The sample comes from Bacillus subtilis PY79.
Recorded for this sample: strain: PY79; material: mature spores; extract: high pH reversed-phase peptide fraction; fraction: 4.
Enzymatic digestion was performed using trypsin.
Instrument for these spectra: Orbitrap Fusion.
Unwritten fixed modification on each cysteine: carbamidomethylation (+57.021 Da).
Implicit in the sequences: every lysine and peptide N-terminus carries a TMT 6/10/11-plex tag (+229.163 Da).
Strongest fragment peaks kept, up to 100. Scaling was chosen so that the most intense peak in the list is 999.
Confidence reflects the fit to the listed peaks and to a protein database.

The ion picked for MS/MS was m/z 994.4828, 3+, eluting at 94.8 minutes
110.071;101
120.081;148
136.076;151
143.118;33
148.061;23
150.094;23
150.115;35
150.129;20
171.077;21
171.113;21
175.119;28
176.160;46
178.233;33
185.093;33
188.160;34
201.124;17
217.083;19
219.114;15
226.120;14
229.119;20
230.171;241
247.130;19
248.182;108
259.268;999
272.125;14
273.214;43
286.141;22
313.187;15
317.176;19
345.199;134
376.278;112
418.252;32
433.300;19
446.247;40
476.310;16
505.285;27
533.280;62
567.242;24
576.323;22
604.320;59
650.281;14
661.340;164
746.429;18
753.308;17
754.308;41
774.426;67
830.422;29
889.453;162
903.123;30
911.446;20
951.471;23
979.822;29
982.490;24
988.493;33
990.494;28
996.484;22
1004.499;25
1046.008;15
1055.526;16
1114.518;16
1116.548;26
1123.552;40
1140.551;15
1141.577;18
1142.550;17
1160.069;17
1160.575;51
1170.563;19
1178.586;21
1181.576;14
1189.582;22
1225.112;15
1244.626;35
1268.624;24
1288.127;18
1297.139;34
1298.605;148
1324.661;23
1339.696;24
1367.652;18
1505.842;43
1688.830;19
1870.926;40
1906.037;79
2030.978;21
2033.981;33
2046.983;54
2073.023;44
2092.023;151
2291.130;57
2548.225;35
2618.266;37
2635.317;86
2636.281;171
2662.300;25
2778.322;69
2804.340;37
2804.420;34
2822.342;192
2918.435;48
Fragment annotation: nothing assigned
Rank 1: unidentified
Observed mass: 2980.427 Da